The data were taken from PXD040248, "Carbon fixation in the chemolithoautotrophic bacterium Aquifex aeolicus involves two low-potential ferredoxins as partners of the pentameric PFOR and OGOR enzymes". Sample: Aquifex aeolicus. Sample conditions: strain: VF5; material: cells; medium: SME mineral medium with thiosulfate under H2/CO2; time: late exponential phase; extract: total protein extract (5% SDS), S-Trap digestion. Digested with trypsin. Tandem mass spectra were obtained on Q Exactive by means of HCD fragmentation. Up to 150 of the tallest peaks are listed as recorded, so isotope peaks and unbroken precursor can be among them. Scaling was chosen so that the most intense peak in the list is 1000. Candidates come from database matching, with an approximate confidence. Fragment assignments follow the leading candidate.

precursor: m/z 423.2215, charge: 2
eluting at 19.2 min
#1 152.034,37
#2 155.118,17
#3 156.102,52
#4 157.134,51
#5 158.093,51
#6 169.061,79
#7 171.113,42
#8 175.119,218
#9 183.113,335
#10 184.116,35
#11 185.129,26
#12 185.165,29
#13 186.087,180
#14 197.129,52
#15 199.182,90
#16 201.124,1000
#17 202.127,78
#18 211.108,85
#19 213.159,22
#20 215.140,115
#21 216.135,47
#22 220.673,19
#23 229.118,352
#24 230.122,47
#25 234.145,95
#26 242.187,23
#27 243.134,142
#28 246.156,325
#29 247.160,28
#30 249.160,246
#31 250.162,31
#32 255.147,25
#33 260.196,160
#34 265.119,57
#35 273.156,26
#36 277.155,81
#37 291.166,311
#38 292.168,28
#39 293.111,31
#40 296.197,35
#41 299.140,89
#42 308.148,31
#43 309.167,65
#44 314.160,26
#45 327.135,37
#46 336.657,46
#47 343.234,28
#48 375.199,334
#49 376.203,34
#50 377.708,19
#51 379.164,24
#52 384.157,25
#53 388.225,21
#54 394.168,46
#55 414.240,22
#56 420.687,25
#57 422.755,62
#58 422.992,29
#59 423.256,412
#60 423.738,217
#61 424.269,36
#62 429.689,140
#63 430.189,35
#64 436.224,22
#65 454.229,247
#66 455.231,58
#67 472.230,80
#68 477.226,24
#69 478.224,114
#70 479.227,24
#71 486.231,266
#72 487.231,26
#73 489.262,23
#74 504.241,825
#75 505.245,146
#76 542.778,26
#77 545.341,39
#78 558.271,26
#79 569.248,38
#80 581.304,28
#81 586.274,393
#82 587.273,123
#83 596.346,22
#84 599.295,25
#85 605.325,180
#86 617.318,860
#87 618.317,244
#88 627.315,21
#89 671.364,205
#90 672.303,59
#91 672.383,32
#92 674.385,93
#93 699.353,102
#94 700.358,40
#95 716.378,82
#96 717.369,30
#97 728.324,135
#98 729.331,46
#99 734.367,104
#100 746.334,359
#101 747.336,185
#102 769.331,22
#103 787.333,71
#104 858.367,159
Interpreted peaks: 175.119 -> y1 +R, 246.156 -> y2 +A, 375.199 -> y3 +E, 504.241 -> y4 +E, 309.167 -> y5++ +I, 229.118 -> b2 +EV, 158.093 -> y1-NH3, 486.231 -> y4-H2O, 211.108 -> b2-H2O, 201.124 -> a2, 185.165 -> VI-CO internal, 213.159 -> VI internal, 215.140 -> IE-CO internal, 243.134 -> IE internal, 202.127 -> a2 isotope, 230.122 -> b2 isotope, 247.160 -> y2 isotope, 376.203 -> y3 isotope, 487.231 -> y4-H2O isotope, 505.245 -> y4 isotope
Hits:
* EVIEEAR (high, 99%)
Mods: none
Elemental formula: C35H60N10O14
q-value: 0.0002
From protein: Acetolactate synthase (ilvB, O66759)
Protein positions: 529-535
Taxon: Aquifex aeolicus
Measured neutral mass: 844.428 Da
Order not shown by the fragments: E1-V2
Another precursor seems to contribute: GQIIADGHSTDR (3+), giving 186.087 -> b2, 478.224 -> y4, 672.303 -> y6, 787.333 -> y7, 858.367 -> y8